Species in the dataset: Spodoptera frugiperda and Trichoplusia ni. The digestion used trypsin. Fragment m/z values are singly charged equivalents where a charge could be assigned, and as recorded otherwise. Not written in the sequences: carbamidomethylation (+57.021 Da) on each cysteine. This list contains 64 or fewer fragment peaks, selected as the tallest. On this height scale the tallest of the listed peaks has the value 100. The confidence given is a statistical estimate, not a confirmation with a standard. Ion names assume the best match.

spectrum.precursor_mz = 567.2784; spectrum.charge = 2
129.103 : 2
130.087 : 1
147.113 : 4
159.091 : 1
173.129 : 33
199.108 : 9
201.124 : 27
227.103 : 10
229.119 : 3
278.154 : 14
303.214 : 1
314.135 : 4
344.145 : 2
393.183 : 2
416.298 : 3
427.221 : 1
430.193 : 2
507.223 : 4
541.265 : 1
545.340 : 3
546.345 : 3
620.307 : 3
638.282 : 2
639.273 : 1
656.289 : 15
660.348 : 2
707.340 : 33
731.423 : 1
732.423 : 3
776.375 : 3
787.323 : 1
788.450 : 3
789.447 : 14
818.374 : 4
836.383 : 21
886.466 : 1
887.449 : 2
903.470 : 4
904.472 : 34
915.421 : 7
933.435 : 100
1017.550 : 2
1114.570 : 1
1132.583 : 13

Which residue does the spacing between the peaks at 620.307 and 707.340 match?
The interval measures 87.033 and matches serine (S), residue mass 87.032.

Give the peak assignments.
129.103  y(1)-H2O
130.087  y(1)-NH3
147.113  y(1)
173.129  a(2)
199.108  internal-PE-CO
201.124  b(2)
227.103  internal-PE
278.154  y(2)
314.135  internal-PES
393.183  y(3)
427.221  b(4)
430.193  internal-SLND
507.223  y(4)
541.265  internal-PESLN
620.307  y(5)
656.289  internal-PESLND
707.340  y(6)
818.374  y(7)-H2O
836.383  y(7)
915.421  y(8)-H2O
933.435  y(8)

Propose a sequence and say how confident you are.
- SIPESLNDMK | 0.99

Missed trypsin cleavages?
No missed cleavages.

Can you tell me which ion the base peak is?
Peak m/z 933.435 -> y(8): the last 8 residues (PESLNDMK), charge 1+.

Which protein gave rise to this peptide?
Leucine-rich repeat-containing protein 47-like (LOC113495731, A0A7E5VQ37, Trichoplusia ni), residues 102 to 111.

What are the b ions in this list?
b2 and b4.